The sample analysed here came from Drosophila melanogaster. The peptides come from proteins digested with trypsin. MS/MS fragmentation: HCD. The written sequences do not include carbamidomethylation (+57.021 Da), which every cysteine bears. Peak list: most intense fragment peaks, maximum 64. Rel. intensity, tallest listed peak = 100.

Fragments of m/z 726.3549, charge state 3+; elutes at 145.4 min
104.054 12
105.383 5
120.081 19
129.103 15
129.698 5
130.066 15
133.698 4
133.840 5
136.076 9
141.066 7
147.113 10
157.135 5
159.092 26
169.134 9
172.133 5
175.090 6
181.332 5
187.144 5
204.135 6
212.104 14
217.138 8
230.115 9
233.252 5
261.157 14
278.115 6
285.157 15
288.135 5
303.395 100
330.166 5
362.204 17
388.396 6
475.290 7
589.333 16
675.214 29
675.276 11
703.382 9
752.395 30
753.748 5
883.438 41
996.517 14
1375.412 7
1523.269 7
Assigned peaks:
883.438	y(8)
752.395	y(7)
159.092	immonium W
120.081	immonium F
362.204	y(4)
589.333	y(6)
129.103	y(1)-H2O
212.104	b(3)-H2O
996.517	y(9)
261.157	y(3)
104.054	immonium M
147.113	y(1)
136.076	immonium Y
230.115	b(3)
141.066	b(2)-H2O
475.290	y(5)
278.115	internal-YN
204.135	y(2)
330.166	internal-TID
288.135	internal-TW
Sequence: GTAMFGTIDTWLMYNLTGGK
Conf.: 0.99
Close rivals: none close
Modifications: none | Theoretical neutral mass: 2176.0333 Da | Matched intensity: 51% | Source protein: glycerol kinase (Gk1, Q9W0U0) | Protein's organism: Drosophila melanogaster | Neutral mass: 2176.043 Da | Order not shown by the fragments: G1-A3, M4-W11